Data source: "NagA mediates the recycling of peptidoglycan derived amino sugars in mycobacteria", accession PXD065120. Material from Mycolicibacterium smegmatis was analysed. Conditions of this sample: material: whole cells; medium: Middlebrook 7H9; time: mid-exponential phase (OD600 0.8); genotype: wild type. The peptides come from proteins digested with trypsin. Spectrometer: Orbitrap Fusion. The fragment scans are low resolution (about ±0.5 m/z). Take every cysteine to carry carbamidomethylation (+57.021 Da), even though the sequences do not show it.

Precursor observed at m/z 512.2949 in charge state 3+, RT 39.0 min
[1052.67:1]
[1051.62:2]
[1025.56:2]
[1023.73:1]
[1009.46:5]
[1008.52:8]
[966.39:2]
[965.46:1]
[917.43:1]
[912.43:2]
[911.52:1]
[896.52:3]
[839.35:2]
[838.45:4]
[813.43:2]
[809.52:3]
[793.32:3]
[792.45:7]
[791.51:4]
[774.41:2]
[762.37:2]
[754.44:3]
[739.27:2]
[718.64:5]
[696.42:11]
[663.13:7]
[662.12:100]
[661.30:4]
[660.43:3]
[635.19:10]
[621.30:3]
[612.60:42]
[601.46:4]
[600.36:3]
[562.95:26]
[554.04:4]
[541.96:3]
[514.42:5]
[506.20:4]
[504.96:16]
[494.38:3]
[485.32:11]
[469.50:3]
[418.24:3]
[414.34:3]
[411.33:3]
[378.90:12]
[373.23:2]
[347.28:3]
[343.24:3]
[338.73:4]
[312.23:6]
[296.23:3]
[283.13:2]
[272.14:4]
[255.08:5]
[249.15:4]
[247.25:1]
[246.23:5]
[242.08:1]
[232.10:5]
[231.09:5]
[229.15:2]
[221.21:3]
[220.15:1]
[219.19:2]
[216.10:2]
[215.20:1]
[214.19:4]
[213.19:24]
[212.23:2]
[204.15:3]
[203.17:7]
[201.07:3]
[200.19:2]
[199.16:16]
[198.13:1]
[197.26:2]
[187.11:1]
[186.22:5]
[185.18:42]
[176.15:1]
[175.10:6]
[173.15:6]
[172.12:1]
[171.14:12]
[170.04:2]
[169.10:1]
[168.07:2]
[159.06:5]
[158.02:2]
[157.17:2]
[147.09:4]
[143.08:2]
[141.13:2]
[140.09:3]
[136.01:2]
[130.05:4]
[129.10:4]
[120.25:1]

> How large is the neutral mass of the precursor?
The neutral mass is 1533.863 Da, from (m/z − 1.00728) × 3.

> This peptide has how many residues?
15 residues.

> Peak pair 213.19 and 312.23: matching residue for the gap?
Gap of 99.04 observed, consistent with residue mass 99.07 for valine (V).

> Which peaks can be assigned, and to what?
175.10: y1, 185.18: a2, 213.19: b2, 272.14: y2, 312.23: b3, 343.24: y3, 378.90: y7 2+, 411.33: b4, 414.34: y4, 485.32: y5, 562.95: y11 2+, 600.36: y6, 612.60: y12 2+, 662.12: y13 2+, 718.64: y14 2+

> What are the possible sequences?
VIVVVPGDRDAAAPR (99%)

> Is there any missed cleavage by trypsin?
No cut occurred after R9, so the count is 1.